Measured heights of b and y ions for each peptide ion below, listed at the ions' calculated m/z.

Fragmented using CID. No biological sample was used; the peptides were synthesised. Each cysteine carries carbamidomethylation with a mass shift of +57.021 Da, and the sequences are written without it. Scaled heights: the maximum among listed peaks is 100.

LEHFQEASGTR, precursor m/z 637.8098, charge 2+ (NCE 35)
243.134; 1 (b2)
246.132; 1 (y5^2+)
276.167; 1 (y2)
328.164; 1 (b5^2+)
333.188; 2 (y3)
374.683; 1 (y7^2+)
380.193; 10 (b3)
420.220; 5 (y4)
428.203; 1 (b7^2+)
448.217; 1 (y8^2+)
471.719; 1 (b8^2+)
491.257; 9 (y5)
500.230; 1 (b9^2+)
516.747; 100 (y9^2+)
527.261; 5 (b4)
550.754; 1 (b10^2+)
581.268; 5 (y10^2+)
620.300; 27 (y6)
655.320; 4 (b5)
748.358; 23 (y7)
784.362; 6 (b6)
855.400; 4 (b7)
895.427; 31 (y8)
942.432; 2 (b8)
999.453; 1 (b9)
1032.486; 5 (y9)
1100.501; 1 (b10)
1161.528; 1 (y10)

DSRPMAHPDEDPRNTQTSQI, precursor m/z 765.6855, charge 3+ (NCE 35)
260.160; 1 (y2)
294.134; 1 (b5^2+)
329.652; 1 (b6^2+)
347.193; 1 (y3)
359.167; 3 (b3)
398.182; 3 (b7^2+)
446.708; 3 (b8^2+)
448.240; 4 (y4)
456.220; 1 (b4)
474.249; 1 (y8^2+)
504.222; 11 (b9^2+)
522.775; 3 (y9^2+)
568.743; 24 (b10^2+)
576.299; 1 (y5)
580.289; 1 (y10^2+)
587.261; 1 (b5)
626.257; 100 (b11^2+)
644.810; 2 (y11^2+)
658.298; 7 (b6)
674.783; 4 (b12^2+)
677.346; 4 (y6)
702.323; 6 (y12^2+)
750.850; 29 (y13^2+)
791.389; 1 (y7)
795.357; 33 (b7)
809.855; 1 (b14^2+)
892.409; 1 (b8)
920.418; 1 (y16^2+)
924.408; 15 (b16^2+)
947.490; 1 (y8)
968.945; 3 (y17^2+)
974.932; 7 (b17^2+)
1007.436; 1 (b9)
1018.448; 15 (b18^2+)
1044.543; 67 (y9)
1046.995; 3 (y18^2+)
1082.477; 14 (b19^2+)
1136.479; 1 (b10)
1159.570; 1 (y10)
1251.506; 9 (b11)
1288.613; 2 (y11)
1500.693; 2 (y13)

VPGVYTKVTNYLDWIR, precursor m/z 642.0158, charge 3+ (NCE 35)
197.128; 2 (b2)
254.150; 5 (b3)
288.203; 1 (y2)
295.158; 1 (y4^2+)
351.700; 1 (y5^2+)
353.218; 5 (b4)
373.216; 1 (b7^2+)
422.750; 1 (b8^2+)
433.232; 1 (y6^2+)
473.274; 1 (b9^2+)
474.282; 14 (y3)
490.253; 1 (y7^2+)
516.282; 2 (b5)
530.295; 1 (b10^2+)
540.777; 2 (y8^2+)
589.309; 16 (y4)
590.311; 5 (y9^2+)
611.827; 3 (b11^2+)
617.329; 1 (b6)
654.359; 5 (y10^2+)
668.369; 2 (b12^2+)
702.393; 14 (y5)
704.883; 11 (y11^2+)
725.882; 5 (b13^2+)
745.424; 2 (b7)
786.414; 69 (y12^2+)
818.922; 1 (b14^2+)
835.949; 11 (y13^2+)
844.493; 2 (b8)
864.459; 100 (y14^2+)
865.457; 40 (y6)
875.464; 1 (b15^2+)
912.986; 25 (y15^2+)
945.540; 1 (b9)
979.500; 4 (y7)
1059.583; 1 (b10)
1080.547; 4 (y8)
1179.616; 3 (y9)
1222.647; 1 (b11)
1307.711; 1 (y10)
1335.731; 1 (b12)
1408.758; 1 (y11)

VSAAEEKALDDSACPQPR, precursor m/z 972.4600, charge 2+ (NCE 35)
272.172; 1 (y2)
329.182; 1 (b4)
400.230; 1 (y3)
450.245; 1 (b9^2+)
458.225; 4 (b5)
497.283; 31 (y4)
507.759; 1 (b10^2+)
523.222; 1 (y9^2+)
565.272; 1 (b11^2+)
587.267; 7 (b6)
608.788; 1 (b12^2+)
644.307; 1 (b13^2+)
657.314; 28 (y5)
679.330; 9 (y12^2+)
715.362; 9 (b7)
724.322; 1 (b14^2+)
728.351; 11 (y6)
743.851; 10 (y13^2+)
772.849; 1 (b15^2+)
786.399; 29 (b8)
808.373; 5 (y14^2+)
815.383; 80 (y7)
836.878; 1 (b16^2+)
879.410; 13 (y16^2+)
885.404; 1 (b17^2+)
899.483; 24 (b9)
922.926; 4 (y17^2+)
930.410; 100 (y8)
1014.510; 62 (b10)
1045.437; 56 (y9)
1129.537; 37 (b11)
1158.521; 57 (y10)
1216.569; 3 (b12)
1229.558; 85 (y11)
1287.606; 9 (b13)
1357.653; 26 (y12)
1447.637; 16 (b14)
1486.695; 13 (y13)
1544.690; 1 (b15)
1615.738; 4 (y14)
1672.748; 8 (b16)
1686.775; 1 (y15)
1757.812; 1 (y16)
1769.801; 1 (b17)

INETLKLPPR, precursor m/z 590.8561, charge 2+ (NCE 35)
175.119; 10 (y1)
228.134; 7 (b2)
272.172; 5 (y2)
350.205; 1 (b6^2+)
357.177; 6 (b3)
362.247; 2 (y6^2+)
369.224; 100 (y3)
412.771; 10 (y7^2+)
455.274; 1 (b8^2+)
458.225; 8 (b4)
477.293; 18 (y8^2+)
482.309; 47 (y4)
534.314; 64 (y9^2+)
571.309; 22 (b5)
610.404; 34 (y5)
699.404; 9 (b6)
723.488; 15 (y6)
812.488; 69 (b7)
824.535; 20 (y7)
909.540; 3 (b8)
953.578; 13 (y8)
1006.593; 4 (b9)
1067.621; 2 (y9)

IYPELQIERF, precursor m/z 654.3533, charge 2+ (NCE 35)
277.155; 6 (b2)
322.187; 2 (y2)
374.207; 1 (b3)
403.232; 1 (y6^2+)
451.230; 2 (y3)
467.753; 1 (y7^2+)
503.250; 1 (b4)
516.280; 100 (y8^2+)
564.314; 2 (y4)
571.814; 17 (b9^2+)
597.811; 3 (y9^2+)
616.334; 2 (b5)
692.373; 2 (y5)
744.393; 2 (b6)
805.457; 2 (y6)
857.477; 2 (b7)
934.499; 1 (y7)
986.519; 1 (b8)
1031.552; 22 (y8)
1142.620; 1 (b9)
1194.615; 1 (y9)

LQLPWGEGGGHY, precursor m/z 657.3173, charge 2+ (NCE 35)
242.150; 24 (b2)
310.127; 1 (y6^2+)
319.140; 1 (y2)
355.234; 22 (b3)
376.162; 1 (y3)
431.678; 1 (y8^2+)
433.183; 1 (y4)
452.287; 1 (b4)
480.204; 3 (y9^2+)
490.204; 5 (y5)
536.746; 23 (y10^2+)
566.780; 5 (b11^2+)
600.775; 3 (y11^2+)
619.247; 2 (y6)
638.366; 4 (b5)
676.269; 6 (y7)
695.388; 1 (b6)
824.430; 5 (b7)
862.348; 3 (y8)
881.452; 1 (b8)
938.473; 1 (b9)
959.401; 100 (y9)
995.495; 1 (b10)
1072.485; 36 (y10)
1132.553; 1 (b11)
1200.543; 1 (y11)

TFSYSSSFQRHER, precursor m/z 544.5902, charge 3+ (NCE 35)
175.119; 1 (y1)
221.114; 17 (y3^2+)
249.123; 11 (b2)
299.164; 1 (y4^2+)
304.162; 1 (y2)
336.155; 1 (b3)
363.194; 1 (y5^2+)
436.728; 1 (y6^2+)
441.220; 1 (y3)
480.244; 1 (y7^2+)
499.219; 1 (b4)
523.760; 4 (y8^2+)
567.276; 8 (y9^2+)
586.251; 1 (b5)
648.808; 12 (y10^2+)
673.283; 1 (b6)
692.324; 100 (y11^2+)
725.380; 1 (y5)
729.326; 1 (b12^2+)
760.315; 1 (b7)
765.858; 3 (y12^2+)
872.449; 1 (y6)
907.383; 1 (b8)
959.481; 1 (y7)

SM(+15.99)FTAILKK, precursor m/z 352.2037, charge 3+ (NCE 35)
138.108; 1 (y2^2+)
147.113; 2 (y1)
194.650; 2 (y3^2+)
235.075; 12 (b2)
251.192; 4 (y4^2+)
275.208; 2 (y2)
286.710; 1 (y5^2+)
337.234; 5 (y6^2+)
382.143; 1 (b3)
388.292; 14 (y3)
410.768; 100 (y7^2+)
454.749; 1 (b8^2+)
483.191; 2 (b4)
484.286; 9 (y8^2+)
501.376; 5 (y4)
554.228; 5 (b5)
572.413; 5 (y5)
667.312; 1 (b6)
673.461; 1 (y6)
780.396; 1 (b7)
820.529; 1 (y7)

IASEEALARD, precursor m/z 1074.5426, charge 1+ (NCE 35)
361.183; 1 (y3)
401.203; 1 (b4)
474.267; 3 (y4)
530.246; 2 (b5)
545.304; 40 (y5)
601.283; 13 (b6)
674.347; 46 (y6)
714.367; 6 (b7)
785.404; 7 (b8)
803.389; 5 (y7)
890.421; 12 (y8)
941.505; 100 (b9)
961.458; 6 (y9)

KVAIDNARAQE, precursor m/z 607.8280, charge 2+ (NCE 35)
228.171; 5 (b2)
264.163; 1 (b5^2+)
276.119; 1 (y2)
299.208; 4 (b3)
321.184; 1 (b6^2+)
347.156; 1 (y3)
402.186; 1 (y7^2+)
412.292; 9 (b4)
434.754; 1 (b8^2+)
458.728; 1 (y8^2+)
470.272; 2 (b9^2+)
494.246; 1 (y9^2+)
503.257; 8 (y4)
527.319; 23 (b5)
534.301; 22 (b10^2+)
543.781; 6 (y10^2+)
574.294; 9 (y5)
641.362; 2 (b6)
688.337; 56 (y6)
712.399; 3 (b7)
803.364; 63 (y7)
868.500; 5 (b8)
916.448; 31 (y8)
939.537; 6 (b9)
987.485; 100 (y9)
1067.596; 1 (b10)
1086.554; 40 (y10)